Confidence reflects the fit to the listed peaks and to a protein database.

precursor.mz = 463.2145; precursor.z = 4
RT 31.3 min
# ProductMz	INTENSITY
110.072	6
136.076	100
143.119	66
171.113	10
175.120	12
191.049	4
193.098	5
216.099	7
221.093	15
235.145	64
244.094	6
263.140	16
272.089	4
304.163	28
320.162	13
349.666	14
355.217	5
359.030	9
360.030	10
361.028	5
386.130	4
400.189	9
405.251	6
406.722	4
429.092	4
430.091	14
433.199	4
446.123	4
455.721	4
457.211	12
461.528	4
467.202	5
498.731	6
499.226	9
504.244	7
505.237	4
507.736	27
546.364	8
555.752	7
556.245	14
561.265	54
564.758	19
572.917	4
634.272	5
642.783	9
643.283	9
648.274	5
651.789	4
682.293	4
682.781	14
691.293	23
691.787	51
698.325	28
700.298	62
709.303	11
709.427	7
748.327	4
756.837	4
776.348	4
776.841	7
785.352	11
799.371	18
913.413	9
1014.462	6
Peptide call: VYGIDSSNTNTHGAEER (0.99)
Chemical formula: C75H116N24O31 | Calculated monoisotopic mass: 1848.8238 Da | Intensity explained: 75% | Protein: Probable methyltransferase-like protein 25 (METTL25, Q8N6Q8) | Taxon: Homo sapiens
Identified fragments:
* 110.072 = imm(H)
* 136.076 = imm(Y)
* 143.119 = int GI-CO
* 171.113 = int GI
* 175.120 = y(1)
* 193.098 = int YG-CO
* 216.099 = int NT
* 221.093 = int YG
* 235.145 = a(2)
* 263.140 = b(2)
* 304.163 = y(2)
* 320.162 = b(3)
* 349.666 = y(6) 2+
* 400.189 = y(7) 2+
* 457.211 = y(8) 2+
* 498.731 = y(9)-H2O 2+
* 499.226 = y(9)-NH3 2+
* 504.244 = y(4)
* 507.736 = y(9) 2+
* 555.752 = y(10)-H2O 2+
* 556.245 = y(10)-NH3 2+
* 561.265 = y(5)
* 564.758 = y(10) 2+
* 642.783 = y(12)-H2O 2+
* 643.283 = y(12)-NH3 2+
* 651.789 = y(12) 2+
* 698.325 = y(6)
* 700.298 = y(13)-H2O 2+
* 709.303 = y(13) 2+
* 756.837 = y(14)-H2O 2+
* 785.352 = y(15)-H2O 2+
* 799.371 = y(7)
* 913.413 = y(8)
* 1014.462 = y(9)

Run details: Taxon: Homo sapiens. Digestion was done with trypsin. The fragmentation method was HCD.